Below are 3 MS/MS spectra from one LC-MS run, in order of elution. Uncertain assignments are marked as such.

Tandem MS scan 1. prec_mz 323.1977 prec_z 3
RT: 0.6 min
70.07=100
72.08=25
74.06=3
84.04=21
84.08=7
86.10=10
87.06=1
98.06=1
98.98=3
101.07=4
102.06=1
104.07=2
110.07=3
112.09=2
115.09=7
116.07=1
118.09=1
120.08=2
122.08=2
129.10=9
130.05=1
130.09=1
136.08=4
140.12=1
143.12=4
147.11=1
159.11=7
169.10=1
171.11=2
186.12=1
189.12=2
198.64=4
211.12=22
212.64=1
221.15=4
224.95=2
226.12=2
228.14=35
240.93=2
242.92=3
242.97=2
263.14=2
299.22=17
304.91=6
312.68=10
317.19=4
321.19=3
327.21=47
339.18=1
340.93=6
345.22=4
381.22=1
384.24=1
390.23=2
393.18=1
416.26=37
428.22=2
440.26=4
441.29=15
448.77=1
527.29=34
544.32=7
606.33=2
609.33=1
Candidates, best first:
* ARVPQARAV: very high
Mods: none; Formula: C41H74N16O11; Calculated monoisotopic mass: 966.5723 Da; Bonds covered: 8 of 8; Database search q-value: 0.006; Protein match: Protein mono-ADP-ribosyltransferase PARP10 (PARP10, Q53GL7); Taxon: Homo sapiens; Order taken from the database: none
Ion assignments: 70.07 -> imm(P) | 72.08 -> imm(V) | 84.04 -> imm(Q-NH3) | 101.07 -> imm(Q) | 112.09 -> imm(R-NH3) | 118.09 -> y1+ | 171.11 -> y2-H2O+ | 189.12 -> y2+ | 211.12 -> b2-NH3+ | 212.64 -> b4++ | 226.12 -> int. PQ | 228.14 -> b2+ | 299.22 -> a3+ | 312.68 -> y6-NH3++ | 317.19 -> precursor-H2O+++ | 321.19 -> y6++ | 327.21 -> b3+ | 345.22 -> y3+ | 390.23 -> b7++ | 416.26 -> y4+ | 440.26 -> y8-NH3++ | 448.77 -> y8++ | 527.29 -> y5-NH3+ | 544.32 -> y5+ | 606.33 -> b6-NH3+

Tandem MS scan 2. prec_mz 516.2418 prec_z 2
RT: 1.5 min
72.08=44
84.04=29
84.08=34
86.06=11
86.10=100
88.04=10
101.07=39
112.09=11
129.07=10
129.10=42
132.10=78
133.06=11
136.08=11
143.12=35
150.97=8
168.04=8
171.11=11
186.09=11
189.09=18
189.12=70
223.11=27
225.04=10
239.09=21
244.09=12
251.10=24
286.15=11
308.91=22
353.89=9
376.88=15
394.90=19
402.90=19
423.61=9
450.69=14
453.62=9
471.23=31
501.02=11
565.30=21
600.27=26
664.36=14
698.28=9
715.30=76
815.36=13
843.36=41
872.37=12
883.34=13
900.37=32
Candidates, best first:
* REGQEDQGL: high
Mods: none; Formula: C40H66N14O18; Calculated monoisotopic mass: 1030.4680 Da; Bonds covered: 6 of 8; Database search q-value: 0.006; Order taken from the database: R1-E2, G3-Q4
Ion assignments: 84.04 -> imm(E-H2O) | 86.10 -> imm(L/I) | 88.04 -> imm(D) | 101.07 -> imm(Q) | 112.09 -> imm(R-NH3) | 132.10 -> y1+ | 171.11 -> y2-H2O+ | 186.09 -> int. GQ | 189.12 -> y2+ | 244.09 -> int. DQ | 286.15 -> b2+ | 450.69 -> b8++ | 471.23 -> b4+ | 600.27 -> b5+ | 698.28 -> b6-NH3+ | 715.30 -> b6+ | 815.36 -> a7+ | 843.36 -> b7+ | 883.34 -> b8-NH3+ | 900.37 -> b8+

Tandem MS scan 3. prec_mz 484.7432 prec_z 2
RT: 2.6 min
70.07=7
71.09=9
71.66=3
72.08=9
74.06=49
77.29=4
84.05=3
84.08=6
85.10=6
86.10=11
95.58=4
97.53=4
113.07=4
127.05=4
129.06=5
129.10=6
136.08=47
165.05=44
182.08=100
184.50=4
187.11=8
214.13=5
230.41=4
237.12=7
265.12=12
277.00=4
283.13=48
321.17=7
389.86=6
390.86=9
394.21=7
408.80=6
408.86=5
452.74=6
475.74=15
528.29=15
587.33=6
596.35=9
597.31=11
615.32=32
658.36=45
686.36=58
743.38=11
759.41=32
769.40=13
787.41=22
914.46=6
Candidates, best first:
* GRISNSATY: moderate
Ion assignments: 74.06 -> imm(T) | 86.10 -> imm(L/I) | 136.08 -> imm(Y) | 182.08 -> y1+ | 214.13 -> b2+ | 265.12 -> y2-H2O+ | 283.13 -> y2+ | 394.21 -> b8++ | 475.74 -> precursor-H2O++ | 528.29 -> b5+ | 587.33 -> a6+ | 597.31 -> b6-H2O+ | 615.32 -> b6+ | 658.36 -> a7+ | 686.36 -> b7+ | 759.41 -> a8+ | 769.40 -> b8-H2O+ | 787.41 -> b8+

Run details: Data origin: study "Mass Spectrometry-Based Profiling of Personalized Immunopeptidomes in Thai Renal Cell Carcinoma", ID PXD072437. Sample source (organism): Homo sapiens. Tissue pulverised and lysed; HLA class I complexes immunopurified with W6/32 antibody on Protein G; peptides eluted in 10% acetic acid; offline RP-HPLC into 11 pooled fractions; nano LC-MS/MS on Q Exactive, label-free. The sample: material: kidney tumour tissue; clinical group: renal cell carcinoma; extract: HLA class I immunopeptides (W6/32 immunoprecipitation); fraction: 10. Enzyme field: none; sample not digested. The experiment used Q Exactive HF as its mass spectrometer.